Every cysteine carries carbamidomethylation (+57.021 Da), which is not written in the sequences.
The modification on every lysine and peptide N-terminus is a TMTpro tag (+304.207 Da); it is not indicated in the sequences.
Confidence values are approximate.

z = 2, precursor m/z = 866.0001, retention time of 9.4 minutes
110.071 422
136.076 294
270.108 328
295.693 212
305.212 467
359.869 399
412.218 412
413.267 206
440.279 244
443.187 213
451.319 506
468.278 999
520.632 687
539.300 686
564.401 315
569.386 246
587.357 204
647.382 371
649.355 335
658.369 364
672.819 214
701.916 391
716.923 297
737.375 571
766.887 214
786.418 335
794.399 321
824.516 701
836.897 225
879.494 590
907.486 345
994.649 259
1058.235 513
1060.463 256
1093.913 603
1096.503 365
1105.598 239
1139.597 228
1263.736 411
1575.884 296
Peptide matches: {"YGPDGLPYLK": "99%"}
Modifications: only the fixed ones | Formula: C70[13C]14H129N13[15N]4O21 | Calculated mass: 1729.9900 Da | Matched intensity: 40% | Backbone bonds with an ion: 6 of 9 | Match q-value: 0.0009 | From protein: Fibroblast growth factor receptor 2 (FGFR2, P21802) | Protein positions: 301-310 | Residues whose order the peaks leave open: G2-D4, P7-Y8
Interpreted peaks:
immonium Y: 136.076
internal GPD: 270.108
intact tag: 305.212
a1: 440.279
y1: 451.319
b1: 468.278
y2: 564.401
b4: 737.375
b5: 794.399
y4: 824.516
a6: 879.494
b6: 907.486
y9: 1263.736

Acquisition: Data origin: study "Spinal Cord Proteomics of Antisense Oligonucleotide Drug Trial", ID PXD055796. The analysed material came from Homo sapiens. Recorded for this sample: run type: fraction series; material: spinal cord tissue; extract: high-pH reversed-phase peptide fraction; fraction: 05. Cleaved with trypsin. Acquired on Orbitrap Astral with HCD.